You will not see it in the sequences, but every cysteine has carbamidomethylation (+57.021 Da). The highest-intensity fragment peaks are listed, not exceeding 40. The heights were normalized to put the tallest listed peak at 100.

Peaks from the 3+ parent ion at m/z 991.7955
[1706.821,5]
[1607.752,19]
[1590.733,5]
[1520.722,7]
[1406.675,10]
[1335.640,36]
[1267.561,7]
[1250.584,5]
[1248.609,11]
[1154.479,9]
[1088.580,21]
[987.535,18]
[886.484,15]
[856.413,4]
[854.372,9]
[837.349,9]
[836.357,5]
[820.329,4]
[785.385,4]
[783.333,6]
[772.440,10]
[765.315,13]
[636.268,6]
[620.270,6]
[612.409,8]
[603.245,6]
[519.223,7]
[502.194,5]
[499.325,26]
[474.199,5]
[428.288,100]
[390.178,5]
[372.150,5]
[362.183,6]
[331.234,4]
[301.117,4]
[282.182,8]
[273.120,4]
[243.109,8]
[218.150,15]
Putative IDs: {"GANFETYAGQDIVSNASCTTNCLAPLAK": "99%"}
Molecular formula: C125H197N35O45S2; Matched intensity: 94%; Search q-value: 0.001
Assignments: 218.150 is y2 | 243.109 is b3 | 273.120 is int(SNA) | 282.182 is int(LAP) | 301.117 is int(GQD) | 331.234 is y3 | 362.183 is a4 | 372.150 is int(AGQD) | 390.178 is b4 | 428.288 is y4 | 499.325 is y5 | 502.194 is b5-NH3 | 519.223 is b5 | 603.245 is b6-NH3 | 612.409 is y6 | 620.270 is b6 | 765.315 is b7-H2O | 772.440 is y7 | 783.333 is b7 | 836.357 is b8-H2O | 837.349 is b8-NH3 | 854.372 is b8 | 886.484 is y8 | 987.535 is y9 | 1088.580 is y10 | 1154.479 is b11 | 1248.609 is y11 | 1267.561 is b12 | 1335.640 is y12 | 1406.675 is y13 | 1520.722 is y14 | 1590.733 is y15-NH3 | 1607.752 is y15 | 1706.821 is y16

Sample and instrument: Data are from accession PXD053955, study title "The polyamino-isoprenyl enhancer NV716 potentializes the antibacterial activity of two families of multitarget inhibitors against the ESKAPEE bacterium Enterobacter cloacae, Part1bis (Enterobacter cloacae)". The analysed material came from Enterobacter cloacae. Experimental condition: strain: ATCC 23355; material: cell lysate; extract: streptavidin enrichment of click-labelled proteins. Proteolysis was carried out with trypsin. The experiment used Q Exactive Plus as its mass spectrometer. The peak lists were processed by MaxQuant, which moves fragments of known charge to their 1+ m/z.